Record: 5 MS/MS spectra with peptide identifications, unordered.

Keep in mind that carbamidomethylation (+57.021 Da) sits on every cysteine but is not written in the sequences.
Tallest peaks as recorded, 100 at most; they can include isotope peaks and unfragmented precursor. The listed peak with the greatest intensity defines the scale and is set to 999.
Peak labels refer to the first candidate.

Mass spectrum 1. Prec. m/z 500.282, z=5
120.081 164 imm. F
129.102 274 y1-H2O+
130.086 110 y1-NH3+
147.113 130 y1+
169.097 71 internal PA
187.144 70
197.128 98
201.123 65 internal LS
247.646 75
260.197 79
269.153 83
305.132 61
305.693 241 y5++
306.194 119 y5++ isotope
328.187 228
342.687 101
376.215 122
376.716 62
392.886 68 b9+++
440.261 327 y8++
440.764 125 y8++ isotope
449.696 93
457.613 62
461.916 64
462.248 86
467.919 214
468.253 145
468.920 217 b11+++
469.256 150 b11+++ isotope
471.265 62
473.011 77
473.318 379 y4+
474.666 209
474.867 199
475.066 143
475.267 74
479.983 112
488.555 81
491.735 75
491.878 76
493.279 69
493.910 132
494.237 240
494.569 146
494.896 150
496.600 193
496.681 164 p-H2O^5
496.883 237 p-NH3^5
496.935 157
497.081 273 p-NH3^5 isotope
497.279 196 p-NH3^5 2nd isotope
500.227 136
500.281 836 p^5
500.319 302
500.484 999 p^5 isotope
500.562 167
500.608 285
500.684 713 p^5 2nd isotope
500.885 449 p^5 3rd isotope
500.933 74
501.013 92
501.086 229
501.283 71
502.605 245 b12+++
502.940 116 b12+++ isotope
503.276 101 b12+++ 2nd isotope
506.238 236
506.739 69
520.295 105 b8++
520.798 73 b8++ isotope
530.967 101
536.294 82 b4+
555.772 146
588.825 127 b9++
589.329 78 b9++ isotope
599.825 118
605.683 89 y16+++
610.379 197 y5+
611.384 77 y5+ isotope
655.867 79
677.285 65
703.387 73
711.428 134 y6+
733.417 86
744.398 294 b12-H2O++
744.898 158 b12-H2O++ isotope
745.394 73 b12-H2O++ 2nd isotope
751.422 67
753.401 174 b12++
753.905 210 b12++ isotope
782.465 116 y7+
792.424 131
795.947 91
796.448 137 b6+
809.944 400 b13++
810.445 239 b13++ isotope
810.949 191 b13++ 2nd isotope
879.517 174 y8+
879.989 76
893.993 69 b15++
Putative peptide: HRELFLSRHVETLPATHIRGK
Est. probability: 99%
Calculated monoisotopic mass: 2496.3826 Da
Protein: Metastasis-associated protein MTA3 (LOC113504993, A0A7E5WRR6)
Protein positions: 125-145
Protein's organism: Trichoplusia ni

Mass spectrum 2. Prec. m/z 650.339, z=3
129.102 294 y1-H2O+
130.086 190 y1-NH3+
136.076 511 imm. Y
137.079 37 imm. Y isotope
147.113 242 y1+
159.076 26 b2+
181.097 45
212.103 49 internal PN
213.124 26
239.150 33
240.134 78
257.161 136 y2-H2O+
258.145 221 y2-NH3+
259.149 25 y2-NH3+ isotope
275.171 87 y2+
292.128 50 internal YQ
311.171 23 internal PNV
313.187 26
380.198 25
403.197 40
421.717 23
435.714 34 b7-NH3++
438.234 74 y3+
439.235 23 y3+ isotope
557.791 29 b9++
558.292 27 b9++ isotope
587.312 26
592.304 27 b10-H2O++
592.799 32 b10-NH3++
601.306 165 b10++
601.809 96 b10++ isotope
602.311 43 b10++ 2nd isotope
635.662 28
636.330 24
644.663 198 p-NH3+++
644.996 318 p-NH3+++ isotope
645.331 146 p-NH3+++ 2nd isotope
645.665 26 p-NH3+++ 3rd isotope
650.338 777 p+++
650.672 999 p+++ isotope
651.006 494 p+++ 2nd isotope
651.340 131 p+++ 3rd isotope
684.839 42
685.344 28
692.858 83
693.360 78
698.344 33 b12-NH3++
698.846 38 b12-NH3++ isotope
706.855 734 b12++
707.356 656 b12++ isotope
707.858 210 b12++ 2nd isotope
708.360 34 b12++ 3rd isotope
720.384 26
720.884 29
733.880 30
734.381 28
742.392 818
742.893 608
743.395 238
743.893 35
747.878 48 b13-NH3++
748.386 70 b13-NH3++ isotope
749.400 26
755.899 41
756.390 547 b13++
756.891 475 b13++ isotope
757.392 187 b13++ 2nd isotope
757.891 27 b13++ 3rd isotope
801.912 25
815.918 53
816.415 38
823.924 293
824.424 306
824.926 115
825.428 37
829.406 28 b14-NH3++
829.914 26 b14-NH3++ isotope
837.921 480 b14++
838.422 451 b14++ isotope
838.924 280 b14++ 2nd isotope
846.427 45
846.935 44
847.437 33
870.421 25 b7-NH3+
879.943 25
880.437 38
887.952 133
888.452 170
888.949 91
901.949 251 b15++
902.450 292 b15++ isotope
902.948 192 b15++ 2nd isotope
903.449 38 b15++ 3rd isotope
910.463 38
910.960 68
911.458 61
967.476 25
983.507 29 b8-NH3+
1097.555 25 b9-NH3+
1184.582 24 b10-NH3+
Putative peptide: TGERTRWLNSPNVYQK
Est. probability: 99%
Calculated monoisotopic mass: 1947.9915 Da
Protein: Protein hu-li tai shao isoform X1 (LOC113496708, A0A7E5VTZ6)
Protein positions: 409-424
Protein's organism: Trichoplusia ni

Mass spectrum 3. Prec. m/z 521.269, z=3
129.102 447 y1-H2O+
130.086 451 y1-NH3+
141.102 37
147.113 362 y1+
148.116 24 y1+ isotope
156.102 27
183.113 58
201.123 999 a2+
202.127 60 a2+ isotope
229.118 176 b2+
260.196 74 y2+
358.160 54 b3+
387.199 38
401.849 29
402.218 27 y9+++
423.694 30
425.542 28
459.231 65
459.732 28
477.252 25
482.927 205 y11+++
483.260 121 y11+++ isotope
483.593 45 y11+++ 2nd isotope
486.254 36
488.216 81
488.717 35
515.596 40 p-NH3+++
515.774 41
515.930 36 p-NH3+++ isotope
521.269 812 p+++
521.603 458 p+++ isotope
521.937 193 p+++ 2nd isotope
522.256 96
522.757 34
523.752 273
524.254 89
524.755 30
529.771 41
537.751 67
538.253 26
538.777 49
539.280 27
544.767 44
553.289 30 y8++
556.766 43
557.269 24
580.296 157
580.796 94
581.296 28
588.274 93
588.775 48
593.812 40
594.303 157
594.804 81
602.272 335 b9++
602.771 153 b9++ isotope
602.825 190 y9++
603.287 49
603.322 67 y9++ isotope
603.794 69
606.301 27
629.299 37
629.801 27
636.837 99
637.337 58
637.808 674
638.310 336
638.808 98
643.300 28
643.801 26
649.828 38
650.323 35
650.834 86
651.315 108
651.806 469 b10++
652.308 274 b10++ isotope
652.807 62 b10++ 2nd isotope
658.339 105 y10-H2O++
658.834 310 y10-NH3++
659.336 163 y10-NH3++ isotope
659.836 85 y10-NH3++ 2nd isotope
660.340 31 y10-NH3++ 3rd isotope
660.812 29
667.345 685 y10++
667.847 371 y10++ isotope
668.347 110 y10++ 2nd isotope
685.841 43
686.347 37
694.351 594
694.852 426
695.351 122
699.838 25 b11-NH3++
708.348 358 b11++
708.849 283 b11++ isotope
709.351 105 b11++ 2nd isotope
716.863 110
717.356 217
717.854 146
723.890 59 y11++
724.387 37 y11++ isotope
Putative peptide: DLEVRCNRCVLK
Est. probability: 99%
Calculated monoisotopic mass: 1560.7865 Da
Protein: Uncharacterized protein LOC113493124 (LOC113493124, A0A7E5VEQ8)
Protein positions: 911-922
Protein's organism: Trichoplusia ni

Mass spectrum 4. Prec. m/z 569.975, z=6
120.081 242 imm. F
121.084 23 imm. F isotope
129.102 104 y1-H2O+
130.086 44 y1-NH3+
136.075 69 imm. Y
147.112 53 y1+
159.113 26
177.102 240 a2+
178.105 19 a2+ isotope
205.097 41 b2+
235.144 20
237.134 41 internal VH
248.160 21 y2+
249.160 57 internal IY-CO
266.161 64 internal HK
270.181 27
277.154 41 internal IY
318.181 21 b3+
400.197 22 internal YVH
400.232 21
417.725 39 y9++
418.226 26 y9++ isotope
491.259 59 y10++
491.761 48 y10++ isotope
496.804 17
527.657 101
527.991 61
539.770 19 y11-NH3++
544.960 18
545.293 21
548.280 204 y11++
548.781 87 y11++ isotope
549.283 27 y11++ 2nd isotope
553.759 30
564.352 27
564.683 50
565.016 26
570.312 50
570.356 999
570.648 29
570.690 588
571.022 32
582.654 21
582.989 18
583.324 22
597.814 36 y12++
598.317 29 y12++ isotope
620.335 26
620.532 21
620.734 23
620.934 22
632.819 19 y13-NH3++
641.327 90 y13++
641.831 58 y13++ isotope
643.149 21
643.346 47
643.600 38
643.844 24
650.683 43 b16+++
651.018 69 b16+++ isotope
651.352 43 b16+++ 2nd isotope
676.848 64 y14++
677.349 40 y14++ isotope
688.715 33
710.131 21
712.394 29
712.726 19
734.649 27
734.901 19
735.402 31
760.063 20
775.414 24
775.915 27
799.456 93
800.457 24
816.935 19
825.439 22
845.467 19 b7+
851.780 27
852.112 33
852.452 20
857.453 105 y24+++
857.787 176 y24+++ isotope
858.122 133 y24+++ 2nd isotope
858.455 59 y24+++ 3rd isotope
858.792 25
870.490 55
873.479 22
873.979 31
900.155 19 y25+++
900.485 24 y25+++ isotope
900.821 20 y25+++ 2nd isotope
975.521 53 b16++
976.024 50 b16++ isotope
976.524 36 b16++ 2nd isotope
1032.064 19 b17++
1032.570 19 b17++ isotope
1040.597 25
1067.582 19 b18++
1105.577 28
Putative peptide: GFIYVHKPPVHIRFEEIASVNFARGGASSTK
Est. probability: 99%
Calculated monoisotopic mass: 3413.7997 Da
Protein: FACT complex subunit SSRP1 (LOC113501845, A0A7E5WEV0)
Protein positions: 358-388
Protein's organism: Trichoplusia ni

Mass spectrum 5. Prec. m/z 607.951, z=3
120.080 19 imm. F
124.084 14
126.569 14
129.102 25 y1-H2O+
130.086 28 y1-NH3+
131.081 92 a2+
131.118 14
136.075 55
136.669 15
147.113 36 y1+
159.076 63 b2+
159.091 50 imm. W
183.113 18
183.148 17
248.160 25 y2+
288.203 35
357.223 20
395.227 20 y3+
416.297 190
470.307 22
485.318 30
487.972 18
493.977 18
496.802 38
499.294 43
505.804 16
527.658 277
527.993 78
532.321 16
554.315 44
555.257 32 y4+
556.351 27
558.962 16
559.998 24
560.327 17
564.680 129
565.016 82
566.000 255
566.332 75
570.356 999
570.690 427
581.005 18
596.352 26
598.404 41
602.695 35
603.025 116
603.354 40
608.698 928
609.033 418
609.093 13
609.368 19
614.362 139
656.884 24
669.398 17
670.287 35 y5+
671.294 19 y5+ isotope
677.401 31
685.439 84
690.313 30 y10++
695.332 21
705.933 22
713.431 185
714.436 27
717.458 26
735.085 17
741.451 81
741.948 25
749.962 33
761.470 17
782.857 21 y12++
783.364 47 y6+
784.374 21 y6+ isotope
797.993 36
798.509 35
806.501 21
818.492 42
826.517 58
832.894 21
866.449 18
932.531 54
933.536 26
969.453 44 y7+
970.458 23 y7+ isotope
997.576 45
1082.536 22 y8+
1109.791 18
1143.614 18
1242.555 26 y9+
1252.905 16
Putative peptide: SAVGQHCLWLDCFTK
Est. probability: 90%
Calculated monoisotopic mass: 1820.8338 Da
Protein: Trafficking protein particle complex subunit 8 (LOC113496471, A0A7E5VT83)
Protein positions: 1166-1180
Protein's organism: Trichoplusia ni

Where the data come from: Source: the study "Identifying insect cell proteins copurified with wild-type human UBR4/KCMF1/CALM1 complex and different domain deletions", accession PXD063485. Derived from Trichoplusia ni. The sample: strain: High Five cells; material: purified recombinant human UBR4/KCMF1/CALM1 complex with copurified insect proteins; extract: HisTrap affinity and size-exclusion purification. The digest was prepared with trypsin. Which instrument and fragmentation? Orbitrap Exploris 480 and HCD.